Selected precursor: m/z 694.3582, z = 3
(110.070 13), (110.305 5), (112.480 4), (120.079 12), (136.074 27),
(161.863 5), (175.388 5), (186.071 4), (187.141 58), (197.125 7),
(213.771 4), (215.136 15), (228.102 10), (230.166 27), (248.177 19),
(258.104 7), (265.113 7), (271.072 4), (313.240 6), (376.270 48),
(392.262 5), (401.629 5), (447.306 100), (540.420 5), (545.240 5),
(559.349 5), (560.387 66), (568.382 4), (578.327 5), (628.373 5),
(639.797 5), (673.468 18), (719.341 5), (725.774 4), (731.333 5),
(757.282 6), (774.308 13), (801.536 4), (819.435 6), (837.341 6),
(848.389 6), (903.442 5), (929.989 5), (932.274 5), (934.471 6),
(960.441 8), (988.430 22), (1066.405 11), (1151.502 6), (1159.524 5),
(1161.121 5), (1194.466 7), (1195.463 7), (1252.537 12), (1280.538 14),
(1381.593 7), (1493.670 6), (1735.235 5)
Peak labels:
mz,ion
376.270,y(1)+
447.306,y(2)+
560.387,y(3)+
673.468,y(4)+
819.435,y(11)++
215.136,b(2)+
731.333,b(6)+
988.430,b(8)+
1151.502,b(9)+
1280.538,b(10)+
197.125,b(2)-H2O+
187.141,a(2)+
960.441,a(8)+
1252.537,a(10)+
258.104,internal QE
545.240,internal MRQE
136.074,immonium Y
230.166,tag ion
Suggested sequence: TLNDMRQEYEQLIAK(tmt)
Posterior probability: 99%
Chemical formula: C87[13C]4H150N23[15N]O29S; Monoisotopic mass: 2080.0826 Da; Intensity explained: 64%; Protein: Keratin, type I cytoskeletal 9 (KRT9, P35527); Protein positions: 322-336; Taxon: Homo sapiens

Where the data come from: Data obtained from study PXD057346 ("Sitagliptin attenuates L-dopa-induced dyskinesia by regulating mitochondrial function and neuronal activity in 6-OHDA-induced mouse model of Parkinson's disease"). Sample: Mus musculus. Conditions of this sample: run type: fraction series; material: striatum; mixed conditions: vehicle + L-dopa and sitagliptin + L-dopa; fraction: fraction 03. Cleavage enzyme: trypsin. Acquisition: HCD on Orbitrap Exploris 240.